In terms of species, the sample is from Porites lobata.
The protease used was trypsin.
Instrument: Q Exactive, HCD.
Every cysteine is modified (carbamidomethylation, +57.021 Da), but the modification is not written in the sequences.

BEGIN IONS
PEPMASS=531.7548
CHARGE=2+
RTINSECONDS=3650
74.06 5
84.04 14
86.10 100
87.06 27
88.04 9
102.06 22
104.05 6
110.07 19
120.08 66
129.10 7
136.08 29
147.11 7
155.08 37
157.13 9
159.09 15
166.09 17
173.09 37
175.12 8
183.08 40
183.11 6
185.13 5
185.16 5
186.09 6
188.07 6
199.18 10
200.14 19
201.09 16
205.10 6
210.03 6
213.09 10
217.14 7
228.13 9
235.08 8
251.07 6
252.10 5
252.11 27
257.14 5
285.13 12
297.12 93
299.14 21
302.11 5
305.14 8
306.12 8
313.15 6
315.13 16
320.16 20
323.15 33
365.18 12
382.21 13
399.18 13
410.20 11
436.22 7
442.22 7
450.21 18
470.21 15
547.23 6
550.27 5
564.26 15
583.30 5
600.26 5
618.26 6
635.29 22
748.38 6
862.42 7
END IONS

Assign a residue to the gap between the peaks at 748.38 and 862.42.
A residue mass of 114.04, that of asparagine (N), matches the observed gap of 114.04.

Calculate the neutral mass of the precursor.
By the relation M = (m/z − 1.00728) × 2, M is 1061.495 Da.

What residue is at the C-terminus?
F, phenylalanine.

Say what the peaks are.
immonium E-H2O (84.04), immonium L/I (86.10), immonium N (87.06), a(1) (102.06), immonium H (110.07), immonium F (120.08), internal-LA-CO (157.13), y(1) (166.09), a(2) (173.09), b(2)-H2O (183.08), internal-LA (185.13), internal-AN (186.09), internal-NL-CO (200.14), b(2) (201.09), internal-NL (228.13), internal-NH (252.11), internal-HF-CO (257.14), internal-HF (285.13), b(3)-H2O (297.12), y(2) (313.15), b(3) (315.13), internal-ANH (323.15), internal-NHF (399.18), b(4)-H2O (410.20), y(3) (450.21), internal-ANHF (470.21), y(4)-NH3 (547.23), y(4) (564.26), y(5)-NH3 (618.26), y(5) (635.29), y(6) (748.38), y(7) (862.42)

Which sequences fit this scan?
EANLANHFF
Probability correct: 0.99

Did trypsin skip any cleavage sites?
No missed sites.

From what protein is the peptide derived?
UDP-N-acetylglucosamine diphosphorylase (PLOB_00012769, A0ABN8R438), residues 326 to 334.

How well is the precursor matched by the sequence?
Since the calculated m/z is 531.7538, the error works out to +1.9 ppm.